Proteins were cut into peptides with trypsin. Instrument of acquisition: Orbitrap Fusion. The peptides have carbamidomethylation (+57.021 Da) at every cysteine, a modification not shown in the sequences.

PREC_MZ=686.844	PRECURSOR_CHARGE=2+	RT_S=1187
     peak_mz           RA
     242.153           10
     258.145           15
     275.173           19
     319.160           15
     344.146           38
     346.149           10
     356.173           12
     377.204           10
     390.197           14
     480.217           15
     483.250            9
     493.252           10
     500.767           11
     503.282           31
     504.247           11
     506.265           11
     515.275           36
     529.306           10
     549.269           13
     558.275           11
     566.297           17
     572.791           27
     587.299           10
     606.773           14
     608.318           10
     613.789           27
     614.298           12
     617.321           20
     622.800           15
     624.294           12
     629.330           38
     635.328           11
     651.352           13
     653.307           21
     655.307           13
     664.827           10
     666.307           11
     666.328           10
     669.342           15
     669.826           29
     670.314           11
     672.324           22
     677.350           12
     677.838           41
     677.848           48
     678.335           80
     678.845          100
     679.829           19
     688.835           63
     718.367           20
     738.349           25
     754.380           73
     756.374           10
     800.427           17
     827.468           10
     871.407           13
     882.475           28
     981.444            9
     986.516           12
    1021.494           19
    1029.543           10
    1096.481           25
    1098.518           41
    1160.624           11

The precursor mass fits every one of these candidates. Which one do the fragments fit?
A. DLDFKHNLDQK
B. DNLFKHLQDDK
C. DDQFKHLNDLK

The answer is A.

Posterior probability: 99%
Peaks accounted for: y2 = 275.173; y3 = 390.197; y4 = 503.282; y5 = 617.321; y6 = 754.380; y7 = 882.475; y8 = 1029.543; y8(2+) = 515.275; y9(2+) = 572.791; y10(2+) = 629.330; b3 = 344.146; b6 = 756.374; b9 = 1098.518; b10(2+) = 613.789; y2-NH3 = 258.145; y8-H2O(2+) = 506.265; b6-H2O = 738.349; b8-H2O(2+) = 483.250; prec-H2O(2+) = 677.838; prec-NH3(2+) = 678.335; int(HNLD) = 480.217